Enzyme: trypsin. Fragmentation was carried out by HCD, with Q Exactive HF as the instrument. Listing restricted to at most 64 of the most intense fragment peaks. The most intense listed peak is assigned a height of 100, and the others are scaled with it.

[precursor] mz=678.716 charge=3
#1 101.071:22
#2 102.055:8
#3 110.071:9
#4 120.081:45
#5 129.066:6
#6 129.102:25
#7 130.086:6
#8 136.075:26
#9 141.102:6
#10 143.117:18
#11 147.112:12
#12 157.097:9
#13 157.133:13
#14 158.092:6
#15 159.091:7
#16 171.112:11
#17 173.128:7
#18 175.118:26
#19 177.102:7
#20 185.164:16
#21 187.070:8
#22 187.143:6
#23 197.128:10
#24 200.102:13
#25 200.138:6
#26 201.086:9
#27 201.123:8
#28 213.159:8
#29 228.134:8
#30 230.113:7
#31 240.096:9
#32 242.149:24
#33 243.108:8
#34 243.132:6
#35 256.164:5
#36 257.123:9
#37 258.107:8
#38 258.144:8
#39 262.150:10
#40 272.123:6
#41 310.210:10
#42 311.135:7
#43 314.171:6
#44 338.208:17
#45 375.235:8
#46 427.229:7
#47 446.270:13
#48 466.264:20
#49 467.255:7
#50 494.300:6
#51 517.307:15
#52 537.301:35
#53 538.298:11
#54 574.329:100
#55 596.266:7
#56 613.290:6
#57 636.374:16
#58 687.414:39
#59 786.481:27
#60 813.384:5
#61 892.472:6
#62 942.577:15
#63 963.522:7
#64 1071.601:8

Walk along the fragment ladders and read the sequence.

For precursor m/z 678.716 and charge 3+: neutral mass 2033.126 Da.

y ladder, read from the C-terminal end, beginning with water plus a proton (19.018):
y1 175.118: +156.100 = R
y2 262.150: +87.032 = S
y3 375.235: +113.085 = L/I
y4 446.270: +71.035 = A
y5 517.307: +71.037 = A
y6 574.329: +57.022 = G
y7 687.414: +113.085 = L/I
y8 786.481: +99.067 = V
y ion 942.577: +156.096 = a gap, perhaps R, or G + V
y ion 1071.601: +129.024 = E
From the final y ion to the whole peptide (MH+): 962.53 = a gap, left open

b ions, from the N-terminus, starting at a proton (1.007):
b ion 338.208: +337.201 = a gap, left open
b ion 466.264: +128.056 = Q
b ion 537.301: +71.037 = A
b ion 636.374: +99.073 = V
b ion 963.522: +327.148 = a gap, left open

From these steps alone: {337.201}QAV{327.148}E{156.096}VLGAALSR. Each L may be isoleucine.

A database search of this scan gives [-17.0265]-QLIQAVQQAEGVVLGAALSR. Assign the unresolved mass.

[-17.0265]-QLI weighs 337.200, for the gap of 337.201.
QQA weighs 327.154, for the gap of 327.148.
GV weighs 156.090, for the gap of 156.096.
Peptide mass: 2033.127 Da (calculated).

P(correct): 99%
Peak labels: {"101.071": "imm(Q)", "102.055": "imm(E)", "129.066": "internal GA", "129.102": "internal GV-CO", "143.117": "internal AV-CO", "157.097": "internal GV", "158.092": "y(1)-NH3", "171.112": "internal AV", "173.128": "internal LS-CO", "175.118": "y(1)", "185.164": "internal VL-CO", "187.070": "internal EG", "197.128": "a(2)", "200.102": "internal QA", "200.138": "internal VQ-CO", "201.086": "internal AE", "201.123": "internal LS", "213.159": "internal VL", "228.134": "internal VQ", "240.096": "internal AEG-H2O", "242.149": "internal IQ", "256.164": "internal GVV", "257.123": "internal QQ", "258.107": "internal AEG", "262.150": "y(2)", "310.210": "a(3)", "338.208": "b(3)", "375.235": "y(3)", "427.229": "internal QAVQ", "446.270": "y(4)", "466.264": "b(4)", "517.307": "y(5)", "537.301": "b(5)", "574.329": "y(6)", "636.374": "b(6)", "687.414": "y(7)", "786.481": "y(8)", "942.577": "y(10)", "963.522": "b(9)", "1071.601": "y(11)"}